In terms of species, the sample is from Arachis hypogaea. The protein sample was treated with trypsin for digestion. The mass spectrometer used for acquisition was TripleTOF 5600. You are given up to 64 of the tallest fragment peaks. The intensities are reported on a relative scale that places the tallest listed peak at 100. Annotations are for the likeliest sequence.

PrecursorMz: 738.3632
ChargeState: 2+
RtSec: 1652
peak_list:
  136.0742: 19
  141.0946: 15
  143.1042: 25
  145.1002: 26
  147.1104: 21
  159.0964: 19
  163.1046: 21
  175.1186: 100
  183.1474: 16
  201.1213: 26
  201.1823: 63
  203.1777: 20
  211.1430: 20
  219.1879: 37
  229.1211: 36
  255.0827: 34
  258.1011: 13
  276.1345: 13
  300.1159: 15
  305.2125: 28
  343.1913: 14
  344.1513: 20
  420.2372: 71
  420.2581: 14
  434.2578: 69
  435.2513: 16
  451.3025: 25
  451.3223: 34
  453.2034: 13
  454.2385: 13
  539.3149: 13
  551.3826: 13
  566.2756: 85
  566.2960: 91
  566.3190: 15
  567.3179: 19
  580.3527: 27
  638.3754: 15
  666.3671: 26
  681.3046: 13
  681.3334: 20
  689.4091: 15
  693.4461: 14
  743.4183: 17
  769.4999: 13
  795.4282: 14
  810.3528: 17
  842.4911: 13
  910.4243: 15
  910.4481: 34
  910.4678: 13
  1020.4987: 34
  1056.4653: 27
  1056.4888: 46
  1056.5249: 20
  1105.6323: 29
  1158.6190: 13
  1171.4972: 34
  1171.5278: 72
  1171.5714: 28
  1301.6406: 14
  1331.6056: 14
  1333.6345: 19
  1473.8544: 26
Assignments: {"175.1186": "y1", "453.2034": "y3", "566.2960": "y4", "681.3334": "y5", "810.3528": "y6", "1056.4888": "y8", "420.2372": "b1", "567.3179": "b2", "666.3671": "b3", "795.4282": "b4", "910.4481": "b5", "1301.6406": "b8", "539.3149": "a2", "638.3754": "a3", "136.0742": "immonium Y", "305.2125": "cleaved tag"}
Candidate sequences:
1. (itraq8)-DFVEDLYDR [95%]
Mass error: -8.7 ppm
Intensity explained: 31%
Cleavages seen: 7 of 8
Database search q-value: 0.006
Measured neutral mass: 1474.712 Da